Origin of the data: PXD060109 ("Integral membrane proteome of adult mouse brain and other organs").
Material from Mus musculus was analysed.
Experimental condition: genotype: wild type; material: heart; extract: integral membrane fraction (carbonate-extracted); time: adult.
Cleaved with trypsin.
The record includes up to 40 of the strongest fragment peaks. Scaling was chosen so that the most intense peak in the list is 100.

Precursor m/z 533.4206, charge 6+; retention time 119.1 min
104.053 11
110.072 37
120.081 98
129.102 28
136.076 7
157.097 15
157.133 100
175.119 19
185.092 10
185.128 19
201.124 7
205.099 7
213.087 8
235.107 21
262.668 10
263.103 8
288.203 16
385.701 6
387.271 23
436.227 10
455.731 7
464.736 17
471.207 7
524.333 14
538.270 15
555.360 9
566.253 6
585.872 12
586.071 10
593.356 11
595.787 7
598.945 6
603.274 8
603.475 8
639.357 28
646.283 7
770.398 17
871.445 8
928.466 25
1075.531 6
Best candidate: AISPDKDNFHFEVKDDFDFGTMS(fo)HVIR
Match confidence: 40%
Observed mass: 3194.480 Da
Peak labels: 104.053: Imm-M, 110.072: Imm-H, 120.081: Imm-F, 157.097: int SP-CO, 157.133: a2, 175.119: y1, 185.092: int SP, 185.128: b2, 201.124: int IS, 205.099: int FG, 213.087: int PD, 235.107: int DF-CO, 262.668: y4 2+, 263.103: int DF, 288.203: y2, 385.701: y6 2+, 387.271: y3, 436.227: y7 2+, 455.731: y8-H2O 2+, 464.736: y8 2+, 524.333: y4, 538.270: y9 2+, 595.787: y10 2+, 639.357: y5, 770.398: y6, 871.445: y7, 928.466: y8, 1075.531: y9